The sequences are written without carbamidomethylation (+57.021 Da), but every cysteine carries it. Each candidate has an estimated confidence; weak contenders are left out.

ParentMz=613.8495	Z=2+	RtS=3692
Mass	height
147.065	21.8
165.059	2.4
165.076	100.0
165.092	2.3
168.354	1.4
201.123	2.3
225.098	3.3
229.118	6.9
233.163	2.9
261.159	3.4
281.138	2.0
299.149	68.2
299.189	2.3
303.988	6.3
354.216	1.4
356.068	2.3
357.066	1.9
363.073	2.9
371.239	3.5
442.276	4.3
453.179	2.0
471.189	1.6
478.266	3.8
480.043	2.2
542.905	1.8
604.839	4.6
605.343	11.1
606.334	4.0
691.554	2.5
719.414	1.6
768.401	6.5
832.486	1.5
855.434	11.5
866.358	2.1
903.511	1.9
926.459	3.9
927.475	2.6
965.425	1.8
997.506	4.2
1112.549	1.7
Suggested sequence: HSVAILGAPFSK - 65%
Observed mass: 1225.684 Da
Peak assignments: 225.098 -> b(2), 478.266 -> y(4), 604.839 -> prec-H2O^2, 605.343 -> prec-NH3^2, 606.334 -> y(6), 719.414 -> y(7), 832.486 -> y(8)

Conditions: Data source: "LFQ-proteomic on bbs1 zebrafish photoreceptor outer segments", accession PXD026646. The sample comes from Danio rerio. Sample details: material: photoreceptor outer segments (retina); genotype: wild type sibling; time: adult, 5 months; extract: sucrose gradient enriched outer segments. Digestion: trypsin. Spectra from Q Exactive HF, fragmentation method HCD.